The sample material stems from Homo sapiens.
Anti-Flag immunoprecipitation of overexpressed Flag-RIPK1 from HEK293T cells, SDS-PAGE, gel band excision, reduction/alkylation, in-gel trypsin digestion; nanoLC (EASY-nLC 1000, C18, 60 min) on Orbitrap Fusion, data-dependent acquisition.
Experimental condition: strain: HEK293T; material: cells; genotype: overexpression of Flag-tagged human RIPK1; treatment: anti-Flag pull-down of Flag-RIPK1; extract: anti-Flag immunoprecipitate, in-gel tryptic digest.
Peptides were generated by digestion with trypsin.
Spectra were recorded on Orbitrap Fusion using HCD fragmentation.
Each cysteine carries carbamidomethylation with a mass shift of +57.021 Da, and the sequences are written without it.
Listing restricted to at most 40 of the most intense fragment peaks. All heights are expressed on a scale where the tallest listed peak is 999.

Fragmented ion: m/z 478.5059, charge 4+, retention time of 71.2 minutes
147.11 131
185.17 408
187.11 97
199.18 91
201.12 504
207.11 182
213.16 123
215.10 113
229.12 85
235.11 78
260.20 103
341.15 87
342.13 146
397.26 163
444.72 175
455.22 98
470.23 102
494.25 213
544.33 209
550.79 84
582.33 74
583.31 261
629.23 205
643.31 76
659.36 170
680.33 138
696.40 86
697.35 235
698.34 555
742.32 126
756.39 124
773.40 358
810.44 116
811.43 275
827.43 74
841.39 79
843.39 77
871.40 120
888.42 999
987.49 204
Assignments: 147.11 y1 +K; 260.20 y2 +I; 397.26 y3 +H; 544.33 y4 +F; 659.36 y5 +D; 773.40 y6 +N; 888.42 y7 +D; 444.72 y7(2+); 987.49 y8 +V; 494.25 y8(2+); 550.79 y9(2+) +L; 229.12 b2 +DL; 583.31 b5 +KPE; 698.34 b6 +N[+0.9840]; 811.43 b7 +I; 871.40 y7-NH3; 680.33 b6-H2O; 201.12 a2; 185.17 internal-LV-CO; 187.11 internal-VD-CO; 213.16 internal-LV; 215.10 internal-VD; 342.13 internal-PEN[+0.9840]; 455.22 internal-PEN[+0.9840]I; 470.23 internal-KPEN[+0.9840]
Peptide: DLKPEN[+0.9840]ILVDNDFHIK (90%); DLKPENILVDNDFHIK picked at isotope +1 (10%)
The 1 Da shift has two readings: isotope or deamidation.
PTMs: deamidation on N6
Elemental formula: C86H135N21O28
Calculated monoisotopic mass: 1909.9785 Da
Mass error: +8.3 ppm
Intensity explained: 77%
Bond coverage: 12 of 15
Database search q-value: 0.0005
Protein: Receptor-interacting serine/threonine-protein kinase 1 (RIPK1, Q13546)
Location: 138-153
Protein's organism: Homo sapiens
Order taken from the database: D1-L2, K3-E5